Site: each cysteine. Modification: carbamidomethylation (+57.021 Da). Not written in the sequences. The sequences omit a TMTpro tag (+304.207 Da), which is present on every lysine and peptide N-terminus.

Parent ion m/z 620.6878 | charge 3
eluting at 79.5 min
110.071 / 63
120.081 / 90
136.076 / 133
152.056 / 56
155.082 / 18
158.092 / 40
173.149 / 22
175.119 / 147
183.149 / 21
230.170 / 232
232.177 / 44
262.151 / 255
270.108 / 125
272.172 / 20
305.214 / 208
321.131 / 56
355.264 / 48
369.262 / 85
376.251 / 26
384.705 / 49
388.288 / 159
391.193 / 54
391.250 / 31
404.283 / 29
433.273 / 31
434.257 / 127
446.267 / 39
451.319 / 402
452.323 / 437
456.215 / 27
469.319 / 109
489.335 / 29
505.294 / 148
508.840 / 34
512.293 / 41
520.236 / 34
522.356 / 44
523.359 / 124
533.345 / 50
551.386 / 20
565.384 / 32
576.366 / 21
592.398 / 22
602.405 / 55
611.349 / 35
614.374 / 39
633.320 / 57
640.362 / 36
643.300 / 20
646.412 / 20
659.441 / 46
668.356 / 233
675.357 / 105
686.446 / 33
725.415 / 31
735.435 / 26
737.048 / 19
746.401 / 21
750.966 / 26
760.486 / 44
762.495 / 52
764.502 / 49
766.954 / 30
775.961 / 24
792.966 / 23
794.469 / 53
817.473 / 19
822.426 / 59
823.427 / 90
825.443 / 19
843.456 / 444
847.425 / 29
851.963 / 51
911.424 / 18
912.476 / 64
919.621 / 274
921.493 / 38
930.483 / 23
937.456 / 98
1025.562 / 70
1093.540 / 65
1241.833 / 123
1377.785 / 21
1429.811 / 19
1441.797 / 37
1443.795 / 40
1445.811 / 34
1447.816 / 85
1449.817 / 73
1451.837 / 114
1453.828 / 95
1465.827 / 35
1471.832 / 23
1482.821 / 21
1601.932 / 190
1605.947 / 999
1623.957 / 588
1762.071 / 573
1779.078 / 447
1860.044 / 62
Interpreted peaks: 175.119 = y1+, 262.151 = y2+, 391.193 = y3+, 520.236 = y4+, 633.320 = y5+, 746.401 = y6+, 843.456 = y7+, 369.262 = b1++, 614.374 = b5++, 735.435 = b7++, 158.092 = y1-NH3+, 825.443 = y7-H2O+, 912.476 = y8-H3PO4+, 1025.562 = y9-H3PO4+, 919.621 = b3-H3PO4+, 508.840 = b4-H3PO4++, 565.384 = b5-H3PO4++, 1451.837 = b7-H2O+, 686.446 = b7-H3PO4++, 750.966 = b8-H3PO4++, 1860.044 = prec+, 305.214 = intact tag
What it could be:
#1 KLS(ph)PIIEESR: confident
Modified residues: phosphorylation on S3
Theoretical neutral mass: 1859.0415 Da
Precursor mass error: +0.1 ppm
Intensity explained: 22%
Bond coverage: 8 of 9
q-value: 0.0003
Source protein: Mitotic checkpoint serine/threonine-protein kinase BUB1 beta (Bub1b, Q9Z1S0)
Organism: Mus musculus
Order taken from the database: L2-S3

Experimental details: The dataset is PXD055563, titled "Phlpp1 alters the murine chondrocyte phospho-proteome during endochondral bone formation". Material from Mus musculus was analysed. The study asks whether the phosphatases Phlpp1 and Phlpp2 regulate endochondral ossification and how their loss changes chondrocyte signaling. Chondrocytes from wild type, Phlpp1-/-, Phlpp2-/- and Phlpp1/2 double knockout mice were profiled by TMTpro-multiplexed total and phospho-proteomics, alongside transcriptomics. Proteins were cut into peptides with trypsin. Instrument: Orbitrap Fusion Lumos.